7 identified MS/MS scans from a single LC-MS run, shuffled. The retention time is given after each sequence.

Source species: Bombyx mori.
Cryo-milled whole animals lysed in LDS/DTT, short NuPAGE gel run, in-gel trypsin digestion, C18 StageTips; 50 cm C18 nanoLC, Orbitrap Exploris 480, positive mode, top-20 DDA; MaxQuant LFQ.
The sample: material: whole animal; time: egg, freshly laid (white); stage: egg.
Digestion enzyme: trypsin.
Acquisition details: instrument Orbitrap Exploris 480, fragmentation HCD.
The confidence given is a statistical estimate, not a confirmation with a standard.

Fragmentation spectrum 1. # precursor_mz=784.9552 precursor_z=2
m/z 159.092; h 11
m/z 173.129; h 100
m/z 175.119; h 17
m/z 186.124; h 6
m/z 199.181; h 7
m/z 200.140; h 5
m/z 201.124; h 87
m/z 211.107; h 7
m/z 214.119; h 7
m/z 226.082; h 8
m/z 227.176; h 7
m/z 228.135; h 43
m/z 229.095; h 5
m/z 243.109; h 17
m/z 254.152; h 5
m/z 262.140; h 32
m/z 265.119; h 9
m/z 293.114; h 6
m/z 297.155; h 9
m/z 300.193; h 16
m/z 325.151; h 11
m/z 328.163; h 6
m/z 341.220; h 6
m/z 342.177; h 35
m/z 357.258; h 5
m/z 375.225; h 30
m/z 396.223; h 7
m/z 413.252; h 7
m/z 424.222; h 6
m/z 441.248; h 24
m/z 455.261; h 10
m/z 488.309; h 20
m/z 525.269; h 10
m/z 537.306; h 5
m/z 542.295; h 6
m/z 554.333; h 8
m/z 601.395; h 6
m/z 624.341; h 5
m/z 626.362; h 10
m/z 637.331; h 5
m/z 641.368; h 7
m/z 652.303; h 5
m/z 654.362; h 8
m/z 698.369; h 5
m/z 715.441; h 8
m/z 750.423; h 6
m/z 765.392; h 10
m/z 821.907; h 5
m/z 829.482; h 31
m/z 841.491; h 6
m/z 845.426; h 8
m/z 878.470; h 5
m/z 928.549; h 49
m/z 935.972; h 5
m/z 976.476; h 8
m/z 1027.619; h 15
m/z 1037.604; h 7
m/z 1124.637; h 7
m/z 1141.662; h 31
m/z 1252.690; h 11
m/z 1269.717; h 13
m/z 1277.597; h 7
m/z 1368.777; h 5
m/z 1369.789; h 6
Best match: SIVQNVVNNLIIDK [99%]
Assignments: a2 = 173.129; b2 = 201.124; y8 = 928.549; int(VQ) = 228.135; int(VQN) = 342.177; y2 = 262.140; y7 = 829.482; y10 = 1141.662; y3 = 375.225; int(VQNV) = 441.248; y4 = 488.309; int(QN) = 243.109; b3 = 300.193; y9 = 1027.619; y11 = 1269.717; y11-NH3 = 1252.690; b5-NH3 = 525.269; y11-H2O^2+ = 626.362; int(IVQN) = 455.261; y6 = 715.441; int(NV) = 214.119; int(LI-CO) = 199.181; int(LI) = 227.176; b6 = 641.368; y10-NH3 = 1124.637; b5 = 542.295; int(VNN) = 328.163; y5 = 601.395; int(NV-CO) = 186.124; int(IVQ) = 341.220; y12 iso1 = 1369.789; b6-NH3 = 624.341; int(NN) = 229.095; int(VQ-CO) = 200.140; y12 = 1368.777
Eluted at 108.9 min

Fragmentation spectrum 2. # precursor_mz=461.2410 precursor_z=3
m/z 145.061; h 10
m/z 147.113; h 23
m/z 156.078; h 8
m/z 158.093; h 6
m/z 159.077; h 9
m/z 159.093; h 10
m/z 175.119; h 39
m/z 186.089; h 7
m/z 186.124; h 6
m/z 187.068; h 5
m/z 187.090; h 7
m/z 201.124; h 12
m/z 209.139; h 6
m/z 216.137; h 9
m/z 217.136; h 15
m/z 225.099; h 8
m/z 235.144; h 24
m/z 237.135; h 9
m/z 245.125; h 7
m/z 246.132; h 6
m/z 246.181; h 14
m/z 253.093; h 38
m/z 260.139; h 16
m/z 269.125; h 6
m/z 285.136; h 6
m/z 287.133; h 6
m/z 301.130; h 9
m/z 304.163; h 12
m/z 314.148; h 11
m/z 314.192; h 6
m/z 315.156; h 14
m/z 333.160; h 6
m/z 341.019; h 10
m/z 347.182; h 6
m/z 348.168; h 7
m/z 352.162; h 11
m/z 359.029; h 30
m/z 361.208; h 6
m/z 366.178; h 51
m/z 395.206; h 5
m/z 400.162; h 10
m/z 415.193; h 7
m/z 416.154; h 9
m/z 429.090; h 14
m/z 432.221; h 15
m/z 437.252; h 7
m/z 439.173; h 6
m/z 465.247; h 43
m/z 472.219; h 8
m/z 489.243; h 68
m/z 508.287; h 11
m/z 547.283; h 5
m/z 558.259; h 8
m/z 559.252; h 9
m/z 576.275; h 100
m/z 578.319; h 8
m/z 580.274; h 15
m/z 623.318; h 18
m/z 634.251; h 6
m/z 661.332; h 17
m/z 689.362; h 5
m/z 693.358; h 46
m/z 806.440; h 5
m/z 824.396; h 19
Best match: IDHVLDISGQER [99%]
Assignments: y5 = 576.275; y4 = 489.243; b3 = 366.178; b6 = 693.358; b4 = 465.247; y1 = 175.119; int(DH) = 253.093; y3 = 432.221; y2 = 304.163; a2 = 201.124; int(DHV) = 352.162; int(SG) = 145.061; y5-NH3 = 559.252; int(HV) = 237.135; y5-H2O = 558.259; y4-NH3 = 472.219; int(DH-CO) = 225.099; y3-NH3 = 415.193; y4^2+ = 245.125; b3-H2O = 348.168; int(GQ) = 186.089; a4 = 437.252; y2-NH3 = 287.133; y1-NH3 = 158.093; int(HV-CO) = 209.139; b6^2+ = 347.182; y6 = 689.362; b7 = 806.440
Eluted at 58.0 min

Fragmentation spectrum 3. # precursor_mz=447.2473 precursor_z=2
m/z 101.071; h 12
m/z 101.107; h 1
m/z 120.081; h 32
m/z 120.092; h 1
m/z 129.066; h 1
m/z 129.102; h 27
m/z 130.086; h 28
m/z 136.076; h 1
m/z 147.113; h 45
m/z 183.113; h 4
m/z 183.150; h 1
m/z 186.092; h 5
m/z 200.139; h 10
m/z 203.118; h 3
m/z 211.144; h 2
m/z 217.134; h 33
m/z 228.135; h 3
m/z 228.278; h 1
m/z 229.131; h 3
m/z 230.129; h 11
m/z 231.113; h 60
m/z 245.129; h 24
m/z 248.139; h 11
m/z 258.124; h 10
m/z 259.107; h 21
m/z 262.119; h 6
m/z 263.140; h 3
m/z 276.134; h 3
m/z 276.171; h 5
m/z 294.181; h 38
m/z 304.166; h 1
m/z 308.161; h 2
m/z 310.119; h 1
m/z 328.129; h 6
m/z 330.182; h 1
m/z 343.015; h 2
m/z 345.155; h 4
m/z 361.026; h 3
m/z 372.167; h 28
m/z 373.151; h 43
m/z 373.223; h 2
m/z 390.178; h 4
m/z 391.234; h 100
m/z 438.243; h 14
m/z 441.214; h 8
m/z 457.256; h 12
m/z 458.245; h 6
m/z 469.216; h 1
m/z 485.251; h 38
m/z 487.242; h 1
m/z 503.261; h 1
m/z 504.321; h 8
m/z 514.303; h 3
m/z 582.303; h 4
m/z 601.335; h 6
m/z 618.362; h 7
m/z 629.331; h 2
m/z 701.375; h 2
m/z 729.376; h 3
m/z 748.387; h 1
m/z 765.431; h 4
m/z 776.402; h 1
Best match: QFNIPFK [99%]
Assignments: y3 = 391.234; y1 = 147.113; b3-NH3 = 373.151; y2 = 294.181; b4-H2O = 485.251; int(PF-CO) = 217.134; immonium F = 120.081; y1-NH3 = 130.086; b3-H2O = 372.167; y1-H2O = 129.102; int(PF) = 245.129; b2-NH3 = 259.107; prec-H2O^2+ = 438.243; a1 = 101.071; a2 = 248.139; int(NI-CO) = 200.139; b2-H2O = 258.124; y4 = 504.321; y5 = 618.362; int(FN) = 262.119; y5-NH3 = 601.335; y2-H2O = 276.171; b5-H2O = 582.303; b3 = 390.178; y6 = 765.431; b6-H2O = 729.376; b2 = 276.134; int(NI) = 228.135; y3-H2O = 373.223; int(IP) = 211.144; int(IP-CO) = 183.150; immonium K = 101.107; b4 = 503.261
Eluted at 98.5 min

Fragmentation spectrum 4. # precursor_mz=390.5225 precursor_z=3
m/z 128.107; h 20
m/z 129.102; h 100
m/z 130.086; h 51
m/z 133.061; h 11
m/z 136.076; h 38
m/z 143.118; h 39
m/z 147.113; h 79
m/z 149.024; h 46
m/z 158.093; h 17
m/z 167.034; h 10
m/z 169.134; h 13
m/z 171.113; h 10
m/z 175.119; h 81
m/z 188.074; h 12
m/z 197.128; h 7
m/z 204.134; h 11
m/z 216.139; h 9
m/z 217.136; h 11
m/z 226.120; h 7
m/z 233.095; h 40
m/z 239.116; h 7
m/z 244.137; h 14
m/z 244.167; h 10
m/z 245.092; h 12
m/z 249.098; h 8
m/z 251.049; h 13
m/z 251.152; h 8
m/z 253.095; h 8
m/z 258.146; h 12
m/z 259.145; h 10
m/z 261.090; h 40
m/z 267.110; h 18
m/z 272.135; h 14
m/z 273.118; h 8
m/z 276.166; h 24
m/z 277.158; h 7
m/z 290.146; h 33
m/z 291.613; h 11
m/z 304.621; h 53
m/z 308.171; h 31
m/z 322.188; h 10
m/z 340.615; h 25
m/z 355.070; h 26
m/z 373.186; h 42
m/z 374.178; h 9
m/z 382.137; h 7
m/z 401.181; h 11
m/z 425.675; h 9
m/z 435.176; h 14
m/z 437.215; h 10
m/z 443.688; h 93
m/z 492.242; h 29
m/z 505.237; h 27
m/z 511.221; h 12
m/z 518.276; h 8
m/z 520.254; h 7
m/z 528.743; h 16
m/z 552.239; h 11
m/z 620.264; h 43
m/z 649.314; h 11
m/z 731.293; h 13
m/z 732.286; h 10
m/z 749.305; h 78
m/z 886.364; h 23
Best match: LGIHEDSQN(deam)R [99%]
Assignments: y7^2+ = 443.688; y1 = 175.119; y6 = 749.305; y5 = 620.264; a2 = 143.118; y2 = 290.146; int(GIH) = 308.171; y4 = 505.237; y7 = 886.364; y1-NH3 = 158.093; y9^2+ = 528.743; y2-H2O = 272.135; y7-NH3^2+ = 435.176; y6-H2O = 731.293; y3-NH3 = 401.181; y6-NH3 = 732.286; b2 = 171.113; int(GIHE) = 437.215; y2-NH3 = 273.118; int(HED) = 382.137
Eluted at 29.6 min

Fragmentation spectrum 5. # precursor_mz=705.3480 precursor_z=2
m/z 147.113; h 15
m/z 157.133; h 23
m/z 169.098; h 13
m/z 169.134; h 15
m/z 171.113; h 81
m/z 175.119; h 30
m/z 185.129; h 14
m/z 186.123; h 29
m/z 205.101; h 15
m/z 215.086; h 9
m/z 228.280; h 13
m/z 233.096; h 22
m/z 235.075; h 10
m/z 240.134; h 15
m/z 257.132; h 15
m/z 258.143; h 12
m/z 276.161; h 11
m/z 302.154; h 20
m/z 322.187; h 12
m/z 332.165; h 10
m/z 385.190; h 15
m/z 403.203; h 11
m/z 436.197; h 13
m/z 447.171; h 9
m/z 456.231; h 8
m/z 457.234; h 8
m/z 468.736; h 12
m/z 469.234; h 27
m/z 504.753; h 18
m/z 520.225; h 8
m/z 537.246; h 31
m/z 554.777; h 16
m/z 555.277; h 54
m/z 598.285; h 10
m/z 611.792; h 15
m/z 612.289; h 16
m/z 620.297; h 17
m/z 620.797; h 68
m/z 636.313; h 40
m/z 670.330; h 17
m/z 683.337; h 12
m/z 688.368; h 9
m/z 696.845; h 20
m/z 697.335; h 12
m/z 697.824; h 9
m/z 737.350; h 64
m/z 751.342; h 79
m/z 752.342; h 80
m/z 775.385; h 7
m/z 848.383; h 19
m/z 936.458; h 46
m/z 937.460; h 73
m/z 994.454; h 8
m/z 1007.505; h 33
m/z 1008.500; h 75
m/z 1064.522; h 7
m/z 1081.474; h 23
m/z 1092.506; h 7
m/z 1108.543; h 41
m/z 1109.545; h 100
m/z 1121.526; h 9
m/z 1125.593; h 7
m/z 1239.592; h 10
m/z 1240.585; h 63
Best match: AVMTAK(cam)DVTC(cam)TR [90%]
Assignments: b2 = 171.113; y6 = 751.342; y7 = 936.458; y9 = 1108.543; y5 = 636.313; y8 = 1007.505; y4 = 537.246; y1 = 175.119; prec-NH3^2+ = 696.845; b3 = 302.154; y10^2+ = 620.297; y9^2+ = 554.777; y10-NH3^2+ iso1 = 612.289; b4-H2O = 385.190; y10-NH3^2+ = 611.792; y3 = 436.197; y7^2+ = 468.736; b4 = 403.203; y10 = 1239.592; int(VMT) = 332.165; y4-NH3 = 520.225; b5-H2O = 456.231
Eluted at 37.5 min

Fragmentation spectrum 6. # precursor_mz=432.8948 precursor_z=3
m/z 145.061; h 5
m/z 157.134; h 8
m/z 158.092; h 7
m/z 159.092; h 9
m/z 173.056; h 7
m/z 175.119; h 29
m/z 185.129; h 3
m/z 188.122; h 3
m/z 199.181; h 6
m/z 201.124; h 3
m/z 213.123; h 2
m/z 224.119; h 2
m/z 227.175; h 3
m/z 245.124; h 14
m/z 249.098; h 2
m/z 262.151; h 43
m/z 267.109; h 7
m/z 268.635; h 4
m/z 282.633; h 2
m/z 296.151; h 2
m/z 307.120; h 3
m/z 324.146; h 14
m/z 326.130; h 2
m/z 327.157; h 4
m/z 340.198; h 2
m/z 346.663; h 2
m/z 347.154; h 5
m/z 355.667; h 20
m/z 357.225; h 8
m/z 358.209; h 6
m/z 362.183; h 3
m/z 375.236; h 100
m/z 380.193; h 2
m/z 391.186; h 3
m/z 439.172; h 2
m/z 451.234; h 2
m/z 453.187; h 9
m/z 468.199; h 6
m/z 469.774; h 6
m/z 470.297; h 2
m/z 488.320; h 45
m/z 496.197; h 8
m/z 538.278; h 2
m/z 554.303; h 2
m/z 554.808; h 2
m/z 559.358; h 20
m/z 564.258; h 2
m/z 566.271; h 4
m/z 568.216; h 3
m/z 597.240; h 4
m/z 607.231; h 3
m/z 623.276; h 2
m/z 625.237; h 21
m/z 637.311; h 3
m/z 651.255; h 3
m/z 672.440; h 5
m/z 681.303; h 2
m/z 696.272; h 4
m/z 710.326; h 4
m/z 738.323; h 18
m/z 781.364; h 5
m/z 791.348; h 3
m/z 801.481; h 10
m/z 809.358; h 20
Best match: GN(deam)WHELAILSR [98%]
Assignments: y3 = 375.236; y4 = 488.320; y2 = 262.151; y1 = 175.119; b5 = 625.237; y5 = 559.358; b7 = 809.358; b6 = 738.323; y2-NH3 = 245.124; int(WH) = 324.146; y7 = 801.481; immonium W = 159.092; int(WHE) = 453.187; y3-H2O = 357.225; b4 = 496.197; int(LA-CO) = 157.134; int(HE) = 267.109; y1-NH3 = 158.092; b2 = 173.056; int(IL-CO) = 199.181; y3-NH3 = 358.209; a4 = 468.199; y8^2+ = 469.774; y6 = 672.440; a2 = 145.061; a7 = 781.364; a5 = 597.240; a6 = 710.326; int(WHEL) = 566.271; int(LA) = 185.129; int(N(deam)WHE) = 568.216; int(LS) = 201.124; y3^2+ = 188.122; int(IL) = 227.175; b7-H2O = 791.348; b5-H2O = 607.231; int(HEL-H2O) = 362.183; y9-NH3^2+ iso1 = 554.808; y9-NH3^2+ = 554.303; int(WH-CO) = 296.151; int(N(deam)WH) = 439.172; int(HE-H2O) = 249.098; int(HEL) = 380.193; int(HELA) = 451.234
Eluted at 86.4 min

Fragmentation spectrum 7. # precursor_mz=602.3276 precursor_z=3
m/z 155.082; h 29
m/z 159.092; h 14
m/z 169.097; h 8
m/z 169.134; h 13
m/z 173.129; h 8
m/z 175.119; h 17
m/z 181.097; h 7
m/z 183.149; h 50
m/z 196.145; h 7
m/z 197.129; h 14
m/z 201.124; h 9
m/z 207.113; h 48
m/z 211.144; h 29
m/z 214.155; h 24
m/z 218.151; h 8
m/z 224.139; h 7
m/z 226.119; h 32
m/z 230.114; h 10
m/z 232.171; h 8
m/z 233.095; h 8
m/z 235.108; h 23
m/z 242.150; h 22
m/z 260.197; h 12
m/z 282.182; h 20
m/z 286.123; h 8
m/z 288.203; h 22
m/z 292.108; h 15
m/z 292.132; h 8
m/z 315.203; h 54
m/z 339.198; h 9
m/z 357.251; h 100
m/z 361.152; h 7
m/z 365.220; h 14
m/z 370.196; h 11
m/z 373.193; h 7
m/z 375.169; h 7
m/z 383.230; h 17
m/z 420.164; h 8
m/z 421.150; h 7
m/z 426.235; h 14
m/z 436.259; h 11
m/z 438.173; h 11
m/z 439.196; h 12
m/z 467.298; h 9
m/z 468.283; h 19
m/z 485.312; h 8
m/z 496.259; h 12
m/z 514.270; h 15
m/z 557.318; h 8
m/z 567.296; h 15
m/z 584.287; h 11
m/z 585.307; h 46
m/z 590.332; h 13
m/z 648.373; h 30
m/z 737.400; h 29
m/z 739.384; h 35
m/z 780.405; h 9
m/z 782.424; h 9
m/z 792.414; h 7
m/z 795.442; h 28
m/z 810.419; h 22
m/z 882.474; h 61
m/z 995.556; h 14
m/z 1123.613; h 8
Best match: PIATMAPGALSFYQPLK [99%]
Assignments: y3 = 357.251; y7 = 882.474; a2 = 183.149; int(SF-CO) = 207.113; b6 = 585.307; b8 = 739.384; int(QP) = 226.119; y5 = 648.373; int(PG) = 155.082; b2 = 211.144; y6 = 795.442; int(SF) = 235.108; b9 = 810.419; int(GAL) = 242.150; b3 = 282.182; y4-NH3 = 468.283; b4 = 383.230; b6-H2O = 567.296; b5 = 514.270; b4-H2O = 365.220; y8 = 995.556; int(PGALS) = 426.235; b5-H2O = 496.259; int(FYQ) = 439.196; y2 = 260.197; a9 = 782.424; y4-H2O = 467.298; int(LS) = 201.124; int(YQ) = 292.132; int(TM) = 233.095; int(AP) = 169.097; int(LS-CO) = 173.129; y10 = 1123.613; y4 = 485.312; b9-H2O = 792.414; int(ATMA) = 375.169
Eluted at 107.0 min